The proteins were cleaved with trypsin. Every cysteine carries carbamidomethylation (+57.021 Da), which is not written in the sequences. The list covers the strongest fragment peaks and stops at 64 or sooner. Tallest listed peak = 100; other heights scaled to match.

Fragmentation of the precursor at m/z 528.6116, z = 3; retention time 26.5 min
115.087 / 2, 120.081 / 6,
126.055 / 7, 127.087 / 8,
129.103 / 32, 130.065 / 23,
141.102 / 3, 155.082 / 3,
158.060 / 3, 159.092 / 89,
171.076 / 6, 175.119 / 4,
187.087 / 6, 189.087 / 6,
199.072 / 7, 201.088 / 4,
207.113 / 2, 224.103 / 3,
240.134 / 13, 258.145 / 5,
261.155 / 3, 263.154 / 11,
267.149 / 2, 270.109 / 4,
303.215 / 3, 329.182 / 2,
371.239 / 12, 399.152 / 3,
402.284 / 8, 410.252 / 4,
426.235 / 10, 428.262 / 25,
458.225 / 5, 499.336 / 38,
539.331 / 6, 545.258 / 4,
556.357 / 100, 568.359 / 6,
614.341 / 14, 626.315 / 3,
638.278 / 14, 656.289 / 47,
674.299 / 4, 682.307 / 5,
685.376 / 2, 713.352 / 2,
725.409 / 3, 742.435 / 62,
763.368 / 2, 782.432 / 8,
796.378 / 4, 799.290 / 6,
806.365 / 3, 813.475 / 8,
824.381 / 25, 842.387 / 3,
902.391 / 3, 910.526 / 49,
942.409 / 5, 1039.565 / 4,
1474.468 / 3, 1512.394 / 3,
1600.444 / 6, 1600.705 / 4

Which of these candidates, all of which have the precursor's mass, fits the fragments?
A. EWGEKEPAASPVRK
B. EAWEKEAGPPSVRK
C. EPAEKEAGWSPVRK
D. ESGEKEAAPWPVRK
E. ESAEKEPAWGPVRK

Answer: E

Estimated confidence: confident, 99%
Annotated peaks:
m/z 127.087: int(GP-CO)
m/z 129.103: y1-H2O
m/z 155.082: int(GP)
m/z 159.092: imm(W)
m/z 189.087: a2
m/z 199.072: b2-H2O
m/z 201.088: int(AE)
m/z 240.134: int(EK-H2O)
m/z 258.145: int(EK)
m/z 270.109: b3-H2O
m/z 303.215: y2
m/z 329.182: int(AEK)
m/z 399.152: b4-H2O
m/z 402.284: y3
m/z 410.252: int(GPVR)
m/z 426.235: int(KEPA)
m/z 458.225: int(AEKE)
m/z 499.336: y4
m/z 539.331: y5-NH3
m/z 545.258: b5
m/z 556.357: y5
m/z 656.289: b6-H2O
m/z 674.299: b6
m/z 725.409: y6-NH3
m/z 742.435: y6
m/z 813.475: y7
m/z 824.381: b8-H2O
m/z 842.387: b8
m/z 910.526: y8
m/z 1039.565: y9